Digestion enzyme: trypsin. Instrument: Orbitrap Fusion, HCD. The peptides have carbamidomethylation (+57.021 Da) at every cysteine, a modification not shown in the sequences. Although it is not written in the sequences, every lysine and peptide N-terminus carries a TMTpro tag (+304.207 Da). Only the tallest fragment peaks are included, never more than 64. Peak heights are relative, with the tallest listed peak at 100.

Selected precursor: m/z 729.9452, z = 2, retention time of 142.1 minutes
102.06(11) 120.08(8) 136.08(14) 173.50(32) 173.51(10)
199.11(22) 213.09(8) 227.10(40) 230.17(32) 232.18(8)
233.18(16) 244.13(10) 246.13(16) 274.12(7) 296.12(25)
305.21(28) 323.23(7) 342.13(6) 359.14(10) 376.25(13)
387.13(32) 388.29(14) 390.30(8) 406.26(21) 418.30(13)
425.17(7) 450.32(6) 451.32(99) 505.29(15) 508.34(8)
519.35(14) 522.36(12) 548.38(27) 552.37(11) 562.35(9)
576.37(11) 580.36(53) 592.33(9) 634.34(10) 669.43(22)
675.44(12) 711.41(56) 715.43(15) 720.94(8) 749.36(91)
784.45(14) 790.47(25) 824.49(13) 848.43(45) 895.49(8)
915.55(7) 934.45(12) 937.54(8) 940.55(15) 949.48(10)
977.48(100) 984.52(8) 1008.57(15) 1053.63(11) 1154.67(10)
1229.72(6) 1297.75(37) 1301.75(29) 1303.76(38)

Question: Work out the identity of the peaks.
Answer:
451.32  y1 +K
522.36  y2 +A
669.43  y3 +F
784.45  y4 +D
940.55  y6 +GV
1053.63  y7 +I
406.26  b1 +T
519.35  b2 +I
576.37  b3 +G
675.44  b4 +V
790.47  b5 +D
937.54  b6 +F
1008.57  b7 +A
548.38  a3
720.94  prec-18^2+
120.08  immonium F
305.21  cleaved tag

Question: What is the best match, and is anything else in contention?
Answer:
#1 TIGVDFAK: 99%

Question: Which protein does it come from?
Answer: RNA-binding protein 5 (Rbm5, Q91YE7), residues 307 to 314.